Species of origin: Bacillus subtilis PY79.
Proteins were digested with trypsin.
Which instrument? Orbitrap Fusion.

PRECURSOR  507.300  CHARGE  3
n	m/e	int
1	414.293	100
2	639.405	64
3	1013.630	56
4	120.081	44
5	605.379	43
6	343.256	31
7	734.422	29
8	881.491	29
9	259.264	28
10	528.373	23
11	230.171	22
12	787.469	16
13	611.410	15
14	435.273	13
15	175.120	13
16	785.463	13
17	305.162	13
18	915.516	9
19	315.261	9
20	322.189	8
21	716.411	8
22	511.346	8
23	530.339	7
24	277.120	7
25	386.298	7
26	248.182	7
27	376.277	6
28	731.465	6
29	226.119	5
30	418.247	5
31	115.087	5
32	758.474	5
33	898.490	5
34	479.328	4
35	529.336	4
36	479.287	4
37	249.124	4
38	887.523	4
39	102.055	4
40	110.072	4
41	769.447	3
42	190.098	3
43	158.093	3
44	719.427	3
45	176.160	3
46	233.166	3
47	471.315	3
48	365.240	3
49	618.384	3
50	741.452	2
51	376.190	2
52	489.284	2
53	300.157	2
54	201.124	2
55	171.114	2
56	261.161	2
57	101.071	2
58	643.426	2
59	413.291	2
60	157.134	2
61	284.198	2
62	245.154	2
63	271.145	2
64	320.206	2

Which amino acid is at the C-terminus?
That is arginine (R).

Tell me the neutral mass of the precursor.
1518.878 Da, calculated as (m/z − 1.00728) × 3.

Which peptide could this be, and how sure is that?
(+229.16)-LAPQFEVALFR
Assignment confidence: 0.99

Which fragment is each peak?
b2+ (414.293) | b4+ (639.405) | imm. F (120.081) | y5+ (605.379) | b1+ (343.256) | y6+ (734.422) | y7+ (881.491) | tag ion (230.171) | a4+ (611.410) | y3+ (435.273) | y1+ (175.120) | y2-NH3+ (305.162) | b6+ (915.516) | a1+ (315.261) | y2+ (322.189) | y6-H2O+ (716.411) | b3+ (511.346) | FE internal (277.120) | a2+ (386.298) | PQ internal (226.119) | y3-NH3+ (418.247) | b6-NH3+ (898.490) | FE-CO internal (249.124) | a6+ (887.523) | imm. E (102.055) | b5-NH3+ (769.447) | y1-NH3+ (158.093) | LF-CO internal (233.166) | FEV internal (376.190) | y4-NH3+ (489.284) | EVA internal (300.157) | VA internal (171.114) | LF internal (261.161) | imm. Q (101.071) | VAL internal (284.198)

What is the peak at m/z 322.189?
At m/z 322.189 the ion is y2+, which denotes the last 2 residues (FR), charge 1+.

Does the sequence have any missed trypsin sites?
There are none.

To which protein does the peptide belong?
Signal transduction histidine-protein kinase/phosphatase DegS (degS, P13799), residues 286 to 296.